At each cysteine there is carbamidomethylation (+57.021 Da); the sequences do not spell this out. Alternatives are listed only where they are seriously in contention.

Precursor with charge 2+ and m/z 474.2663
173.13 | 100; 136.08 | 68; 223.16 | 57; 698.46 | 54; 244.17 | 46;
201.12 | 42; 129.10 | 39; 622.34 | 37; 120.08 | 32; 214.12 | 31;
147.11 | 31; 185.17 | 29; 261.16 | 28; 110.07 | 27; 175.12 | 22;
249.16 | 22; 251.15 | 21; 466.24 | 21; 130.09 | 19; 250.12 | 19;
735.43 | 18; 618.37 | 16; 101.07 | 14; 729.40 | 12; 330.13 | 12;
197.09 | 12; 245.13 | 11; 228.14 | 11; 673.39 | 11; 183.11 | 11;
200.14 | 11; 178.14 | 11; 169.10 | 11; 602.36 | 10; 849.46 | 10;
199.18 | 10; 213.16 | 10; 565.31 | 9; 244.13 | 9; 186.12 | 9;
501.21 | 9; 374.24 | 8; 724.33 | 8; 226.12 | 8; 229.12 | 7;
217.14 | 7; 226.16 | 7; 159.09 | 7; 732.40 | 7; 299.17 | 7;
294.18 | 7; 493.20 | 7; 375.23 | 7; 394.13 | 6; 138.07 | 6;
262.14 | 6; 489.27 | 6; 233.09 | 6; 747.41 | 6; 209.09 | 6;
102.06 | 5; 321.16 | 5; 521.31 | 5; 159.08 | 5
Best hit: TVEPFLNK
Conf.: secure
Elemental formula: C44H70N10O13; Mass error: +6.0 ppm; Explained intensity: 32%; Bond coverage: 6 of 7; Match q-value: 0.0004; From protein: Carnitine O-acetyltransferase, mitochondrial (CAT2, Q5AMQ5); Position in protein: 64-71; Taxon: Candida albicans; Precursor neutral mass: 946.518 Da; Stretches of unproven order: T1-V2
Fragment annotation: {"y1": 147.11, "y2": 261.16, "y3": 374.24, "y4": 521.31, "y5": 618.37, "y6": 747.41, "b2": 201.12, "y1-H2O": 129.10, "y1-NH3": 130.09, "y2-NH3": 244.13, "y6-H2O": 729.40, "b2-H2O": 183.11, "a2": 173.13, "imm. E": 102.06, "imm. F": 120.08}

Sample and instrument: Biological source: Candida albicans. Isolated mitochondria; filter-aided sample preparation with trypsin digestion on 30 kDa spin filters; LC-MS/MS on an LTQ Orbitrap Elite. Recorded for this sample: material: isolated mitochondria; extract: FASP trypsin digest. Proteolysis: trypsin. Spectra were acquired by HCD fragmentation; the instrument was LTQ Orbitrap Elite.